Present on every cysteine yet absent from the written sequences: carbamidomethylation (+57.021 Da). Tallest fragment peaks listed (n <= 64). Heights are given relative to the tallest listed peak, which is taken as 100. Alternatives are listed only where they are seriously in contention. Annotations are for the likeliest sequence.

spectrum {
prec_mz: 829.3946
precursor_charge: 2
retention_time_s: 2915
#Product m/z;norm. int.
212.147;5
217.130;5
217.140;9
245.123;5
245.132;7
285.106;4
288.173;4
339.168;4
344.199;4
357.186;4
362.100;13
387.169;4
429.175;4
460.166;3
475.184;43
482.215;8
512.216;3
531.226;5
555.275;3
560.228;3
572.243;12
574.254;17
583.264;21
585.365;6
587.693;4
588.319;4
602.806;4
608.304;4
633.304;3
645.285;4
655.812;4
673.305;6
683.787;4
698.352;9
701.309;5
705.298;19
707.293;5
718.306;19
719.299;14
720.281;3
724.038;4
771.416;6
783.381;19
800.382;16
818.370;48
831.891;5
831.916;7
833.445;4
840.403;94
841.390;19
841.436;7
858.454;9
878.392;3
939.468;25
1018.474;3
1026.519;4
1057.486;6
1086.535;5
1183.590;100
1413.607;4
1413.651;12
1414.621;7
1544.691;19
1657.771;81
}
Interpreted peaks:
y3	482.215
y4	583.264
y6	783.381
y7	840.403
y8	939.468
y9	1086.535
y10	1183.590
y12	1413.651
y13	1544.691
b2	245.132
b4	475.184
b5	572.243
b6	719.299
b7	818.370
b10-H2O	1057.486
a2	217.140
prec	1657.771
MDD internal	362.100
Candidates, best first: {"IMDDPFVGSLTFCR": "90%"}
Modifications: only the fixed ones; Formula: C73H112N18O22S2; Monoisotopic mass: 1656.7640 Da; Precursor mass error: +6.4 ppm; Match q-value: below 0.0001; Organism: Caulobacter vibrioides; Measured neutral mass: 1656.775 Da; Order not shown by the fragments: S9-L10, F12-R14

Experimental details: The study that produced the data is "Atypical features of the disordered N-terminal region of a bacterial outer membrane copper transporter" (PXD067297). Source organism: Caulobacter vibrioides NA1000. Experimental condition: strain: NA1000; medium: PYE. Digestion enzyme: trypsin. What were the spectra measured on? timsTOF Pro.